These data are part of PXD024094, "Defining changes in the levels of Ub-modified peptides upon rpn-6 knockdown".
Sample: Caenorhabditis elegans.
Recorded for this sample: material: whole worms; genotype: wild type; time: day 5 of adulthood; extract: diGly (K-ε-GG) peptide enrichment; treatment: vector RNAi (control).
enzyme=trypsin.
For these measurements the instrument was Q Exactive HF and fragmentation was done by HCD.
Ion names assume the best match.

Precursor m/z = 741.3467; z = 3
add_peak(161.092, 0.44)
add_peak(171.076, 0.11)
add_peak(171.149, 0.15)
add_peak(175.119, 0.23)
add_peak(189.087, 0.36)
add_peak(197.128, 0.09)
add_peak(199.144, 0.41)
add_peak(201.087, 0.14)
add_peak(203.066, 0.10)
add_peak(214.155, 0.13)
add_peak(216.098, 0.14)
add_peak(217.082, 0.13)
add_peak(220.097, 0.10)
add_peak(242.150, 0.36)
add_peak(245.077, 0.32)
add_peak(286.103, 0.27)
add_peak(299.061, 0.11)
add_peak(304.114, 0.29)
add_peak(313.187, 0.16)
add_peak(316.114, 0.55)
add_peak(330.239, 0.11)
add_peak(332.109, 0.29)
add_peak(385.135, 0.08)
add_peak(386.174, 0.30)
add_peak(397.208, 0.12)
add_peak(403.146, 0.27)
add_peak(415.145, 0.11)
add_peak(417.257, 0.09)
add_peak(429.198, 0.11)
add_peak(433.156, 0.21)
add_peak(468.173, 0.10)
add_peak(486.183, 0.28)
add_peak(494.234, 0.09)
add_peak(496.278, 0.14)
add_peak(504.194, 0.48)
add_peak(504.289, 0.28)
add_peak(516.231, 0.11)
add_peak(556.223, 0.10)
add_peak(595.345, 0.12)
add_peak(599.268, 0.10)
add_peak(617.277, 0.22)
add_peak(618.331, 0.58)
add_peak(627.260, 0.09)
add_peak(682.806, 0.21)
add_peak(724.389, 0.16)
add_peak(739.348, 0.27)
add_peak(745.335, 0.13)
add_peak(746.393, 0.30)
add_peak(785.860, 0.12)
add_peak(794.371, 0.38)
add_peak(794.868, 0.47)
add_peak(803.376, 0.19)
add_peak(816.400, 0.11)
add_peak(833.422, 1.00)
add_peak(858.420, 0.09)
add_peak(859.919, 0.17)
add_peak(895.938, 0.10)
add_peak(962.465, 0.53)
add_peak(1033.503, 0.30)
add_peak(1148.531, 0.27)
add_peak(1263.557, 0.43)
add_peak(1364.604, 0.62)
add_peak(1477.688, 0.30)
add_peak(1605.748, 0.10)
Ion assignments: 175.119 y1; 417.257 y2; 504.289 y3; 618.331 y4; 746.393 y5; 833.422 y6; 962.465 y7; 1033.503 y8; 1148.531 y9; 1263.557 y10; 1364.604 y11; 682.806 y11^2; 1477.688 y12; 739.348 y12^2; 1605.748 y13; 803.376 y13^2; 859.919 y14^2; 189.087 b2; 304.114 b3; 433.156 b4; 504.194 b5; 617.277 b6; 745.335 b7; 858.420 b8; 816.400 y6-NH3; 794.371 y13-H2O^2; 794.868 y13-NH3^2; 171.076 b2-H2O; 286.103 b3-H2O; 415.145 b4-H2O; 486.183 b5-H2O; 599.268 b6-H2O; 161.092 a2; 201.087 internal EA; 203.066 internal SD; 214.155 internal IQ-CO; 216.098 internal SQ; 217.082 internal TD; 242.150 internal IQ; 245.077 internal DE; 313.187 internal AIQ; 316.114 internal DEA; 332.109 internal SDE; 403.146 internal SDEA; 429.198 internal DEAI
Likeliest peptide: TSDEAIQLTDDAESQNSK(gg)R
Est. probability: 0.99
Theoretical neutral mass: 2221.0095 Da
Error: +4.0 ppm
Bond coverage: 17 of 18
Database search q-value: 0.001
Taxon: Caenorhabditis elegans